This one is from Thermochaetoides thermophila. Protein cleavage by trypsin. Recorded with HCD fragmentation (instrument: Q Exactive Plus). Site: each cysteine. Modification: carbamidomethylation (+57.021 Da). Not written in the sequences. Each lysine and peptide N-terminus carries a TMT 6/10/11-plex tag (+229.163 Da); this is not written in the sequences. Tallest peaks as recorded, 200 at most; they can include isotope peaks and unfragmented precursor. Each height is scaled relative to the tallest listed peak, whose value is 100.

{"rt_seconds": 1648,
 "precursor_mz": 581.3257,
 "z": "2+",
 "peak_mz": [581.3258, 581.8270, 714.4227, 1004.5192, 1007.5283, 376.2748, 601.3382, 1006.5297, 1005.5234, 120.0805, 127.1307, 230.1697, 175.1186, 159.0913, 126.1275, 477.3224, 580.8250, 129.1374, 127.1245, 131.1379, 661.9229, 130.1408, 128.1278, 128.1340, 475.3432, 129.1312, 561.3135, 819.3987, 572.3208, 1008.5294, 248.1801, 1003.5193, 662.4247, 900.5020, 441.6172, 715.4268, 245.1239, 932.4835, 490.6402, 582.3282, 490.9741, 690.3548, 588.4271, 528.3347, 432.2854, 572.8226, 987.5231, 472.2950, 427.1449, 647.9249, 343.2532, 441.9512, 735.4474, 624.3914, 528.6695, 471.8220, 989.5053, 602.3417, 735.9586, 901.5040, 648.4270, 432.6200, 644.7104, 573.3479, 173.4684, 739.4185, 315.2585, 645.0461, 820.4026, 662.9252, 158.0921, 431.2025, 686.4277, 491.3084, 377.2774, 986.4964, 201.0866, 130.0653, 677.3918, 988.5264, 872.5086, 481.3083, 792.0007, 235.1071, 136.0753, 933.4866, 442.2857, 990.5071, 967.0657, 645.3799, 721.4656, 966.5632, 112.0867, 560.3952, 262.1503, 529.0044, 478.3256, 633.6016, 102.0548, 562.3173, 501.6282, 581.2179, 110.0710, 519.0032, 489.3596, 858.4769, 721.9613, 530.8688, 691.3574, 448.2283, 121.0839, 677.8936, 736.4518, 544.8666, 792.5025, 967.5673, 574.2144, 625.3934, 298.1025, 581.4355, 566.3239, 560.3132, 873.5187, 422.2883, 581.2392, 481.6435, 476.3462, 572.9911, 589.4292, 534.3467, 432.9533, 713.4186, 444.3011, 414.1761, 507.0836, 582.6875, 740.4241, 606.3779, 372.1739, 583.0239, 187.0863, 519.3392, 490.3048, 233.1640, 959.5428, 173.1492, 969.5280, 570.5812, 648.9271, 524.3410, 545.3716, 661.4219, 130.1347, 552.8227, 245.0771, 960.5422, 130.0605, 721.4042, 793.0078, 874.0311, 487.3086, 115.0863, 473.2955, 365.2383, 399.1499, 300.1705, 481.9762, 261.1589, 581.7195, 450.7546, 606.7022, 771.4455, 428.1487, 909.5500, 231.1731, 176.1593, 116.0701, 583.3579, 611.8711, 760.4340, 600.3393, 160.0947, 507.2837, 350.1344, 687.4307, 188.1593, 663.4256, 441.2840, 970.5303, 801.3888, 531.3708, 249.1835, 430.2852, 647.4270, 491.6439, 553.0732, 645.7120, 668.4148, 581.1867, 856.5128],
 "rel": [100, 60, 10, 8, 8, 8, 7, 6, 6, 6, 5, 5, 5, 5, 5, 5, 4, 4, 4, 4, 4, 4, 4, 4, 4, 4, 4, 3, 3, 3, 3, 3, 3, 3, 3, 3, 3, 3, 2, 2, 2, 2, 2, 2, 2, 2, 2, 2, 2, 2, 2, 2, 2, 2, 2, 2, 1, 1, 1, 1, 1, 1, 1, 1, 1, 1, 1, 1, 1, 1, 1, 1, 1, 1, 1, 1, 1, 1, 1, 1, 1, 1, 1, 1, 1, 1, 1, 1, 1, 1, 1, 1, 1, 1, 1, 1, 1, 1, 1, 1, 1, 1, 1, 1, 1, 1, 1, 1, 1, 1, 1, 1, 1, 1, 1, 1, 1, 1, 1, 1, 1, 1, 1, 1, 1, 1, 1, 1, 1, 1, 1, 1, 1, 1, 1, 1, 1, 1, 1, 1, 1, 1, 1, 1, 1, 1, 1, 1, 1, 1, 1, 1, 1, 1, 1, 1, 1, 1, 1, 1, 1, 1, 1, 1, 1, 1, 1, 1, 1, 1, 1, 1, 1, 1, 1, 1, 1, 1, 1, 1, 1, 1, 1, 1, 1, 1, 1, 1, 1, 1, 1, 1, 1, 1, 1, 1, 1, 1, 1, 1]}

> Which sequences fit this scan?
{"LEELWSR": "secure"}

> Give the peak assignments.
581.3258 is prec++, 581.8270 is prec++ M+1, 714.4227 is b4, 601.3382 is b3, 127.1307 is reporter, 230.1697 is intact tag, 175.1186 is y1, 159.0913 is immonium W, 126.1275 is reporter, 129.1374 is reporter, 127.1245 is reporter, 131.1379 is reporter, 130.1408 is reporter, 128.1278 is reporter, 128.1340 is reporter, 129.1312 is reporter, 561.3135 is y4, 819.3987 is y6, 572.3208 is prec-H2O++, 900.5020 is b5, 715.4268 is b4 M+1, 245.1239 is y2-NH3, 582.3282 is prec++ M+2, 690.3548 is y5, 572.8226 is prec-H2O++ M+1, 472.2950 is b2, 343.2532 is b1, 602.3417 is b3 M+1, 901.5040 is b5 M+1, 573.3479 is a3, 315.2585 is a1, 820.4026 is y6 M+1, 158.0921 is y1-NH3, 431.2025 is y3-NH3, 686.4277 is a4, 872.5086 is a5, 112.0867 is immonium R-NH3, 262.1503 is y2, 102.0548 is immonium E, 562.3173 is y4 M+1, 691.3574 is y5 M+1, 448.2283 is y3, 873.5187 is a5 M+1, 444.3011 is a2, 372.1739 is internal-EEL, 969.5280 is b6-H2O, 130.1347 is reporter, 473.2955 is b2 M+1, 231.1731 is intact tag M+1, 160.0947 is immonium W M+1, 687.4307 is a4 M+1, 970.5303 is b6-H2O M+1, 801.3888 is y6-H2O

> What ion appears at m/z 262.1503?
m/z 262.1503 represents y2, namely the last 2 residues (SR), charge 1+.

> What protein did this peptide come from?
Nucleoporin NUP57 (NUP57, G0S0R2, Chaetomium thermophilum), residues 246 to 252.